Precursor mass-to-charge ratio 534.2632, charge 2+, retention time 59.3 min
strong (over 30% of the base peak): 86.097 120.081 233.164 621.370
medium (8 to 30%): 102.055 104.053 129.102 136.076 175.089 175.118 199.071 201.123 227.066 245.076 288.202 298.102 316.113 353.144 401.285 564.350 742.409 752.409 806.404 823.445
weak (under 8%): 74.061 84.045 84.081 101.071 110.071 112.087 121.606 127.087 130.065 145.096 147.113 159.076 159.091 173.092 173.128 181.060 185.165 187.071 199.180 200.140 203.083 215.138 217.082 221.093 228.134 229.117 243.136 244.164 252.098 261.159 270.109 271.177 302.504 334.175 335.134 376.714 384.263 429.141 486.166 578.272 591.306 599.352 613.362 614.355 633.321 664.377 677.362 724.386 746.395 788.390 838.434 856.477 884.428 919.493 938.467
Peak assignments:
621.370 → y5
86.097 → Imm-L/I
752.409 → y6
175.118 → y1
245.076 → b2
401.285 → y3
823.445 → y7
564.350 → y4
298.102 → b3-H2O
104.053 → Imm-M
316.113 → b3
288.202 → y2
227.066 → b2-H2O
136.076 → Imm-Y
102.055 → a1
175.089 → int. AM-CO
217.082 → a2
486.166 → b5-H2O
84.045 → Imm-E-H2O
429.141 → b4-H2O
271.177 → y2-NH3
938.467 → y8
159.076 → int. DA-CO
334.175 → int. GYI
384.263 → y3-NH3
221.093 → int. GY
187.071 → int. DA
112.087 → Imm-R-NH3
203.083 → int. AM
Sequences that fit:
#1 EDAMGYIIR (0.99)
PTMs: none | Mass error: +0.1 ppm | Matched intensity: 61% | Backbone bonds with an ion: 8 of 8 | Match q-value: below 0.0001 | From protein: Uncharacterized protein (A0A7M7Q3P4) | Taxon: Nasonia vitripennis

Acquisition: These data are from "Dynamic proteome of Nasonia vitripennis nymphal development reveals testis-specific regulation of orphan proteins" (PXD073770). Source species: Nasonia vitripennis. Digest: trypsin. Tandem mass spectra were obtained on Q Exactive HF.